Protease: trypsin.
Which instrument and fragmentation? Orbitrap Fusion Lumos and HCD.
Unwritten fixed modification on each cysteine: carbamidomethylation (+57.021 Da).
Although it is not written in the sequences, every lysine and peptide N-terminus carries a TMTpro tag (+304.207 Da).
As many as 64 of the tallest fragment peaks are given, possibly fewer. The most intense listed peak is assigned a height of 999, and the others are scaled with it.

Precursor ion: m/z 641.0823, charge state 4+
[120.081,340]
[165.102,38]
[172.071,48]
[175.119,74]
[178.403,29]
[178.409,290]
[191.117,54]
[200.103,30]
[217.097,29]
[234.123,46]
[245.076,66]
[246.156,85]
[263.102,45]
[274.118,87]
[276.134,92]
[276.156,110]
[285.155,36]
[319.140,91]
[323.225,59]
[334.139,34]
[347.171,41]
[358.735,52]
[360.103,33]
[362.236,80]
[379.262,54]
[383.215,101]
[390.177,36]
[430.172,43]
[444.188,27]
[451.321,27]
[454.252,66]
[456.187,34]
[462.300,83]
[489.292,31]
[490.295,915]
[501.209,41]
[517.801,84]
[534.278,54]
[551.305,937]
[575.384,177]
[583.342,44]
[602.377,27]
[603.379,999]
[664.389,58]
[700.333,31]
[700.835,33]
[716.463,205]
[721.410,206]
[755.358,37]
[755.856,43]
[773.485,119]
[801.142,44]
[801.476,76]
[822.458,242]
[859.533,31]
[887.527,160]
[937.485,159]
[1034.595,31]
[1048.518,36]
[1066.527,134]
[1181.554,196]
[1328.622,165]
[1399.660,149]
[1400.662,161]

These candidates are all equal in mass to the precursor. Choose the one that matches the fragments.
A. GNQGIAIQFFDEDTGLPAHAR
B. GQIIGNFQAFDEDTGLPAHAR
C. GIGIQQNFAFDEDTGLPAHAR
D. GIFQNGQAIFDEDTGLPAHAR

Choice B (GQIIGNFQAFDEDTGLPAHAR). Number of matched b and y ions: 14 for A, 22 for B, 17 for C and 14 for D.

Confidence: 99%
Ions assigned:
175.119  y1
246.156  y2
383.215  y3
454.252  y4
551.305  y5
276.156  y5++
664.389  y6
721.410  y7
822.458  y8
937.485  y9
1066.527  y10
1181.554  y11
1328.622  y12
1399.660  y13
700.333  y13++
362.236  b1
490.295  b2
603.379  b3
716.463  b4
773.485  b5
887.527  b6
1034.595  b7
534.278  y5-NH3
1048.518  y10-H2O
755.358  y14-H2O++
755.856  y14-NH3++
462.300  a2
575.384  a3
859.533  a6
172.071  internal GN
200.103  internal QA
245.076  internal DE
263.102  internal FD
276.134  internal FQ
285.155  internal IGN
319.140  internal GNF
334.139  internal AFD
347.171  internal FQA
360.103  internal DED
390.177  internal NFQ
120.081  imm(F)
700.835  y13++ 13C
1400.662  y13 13C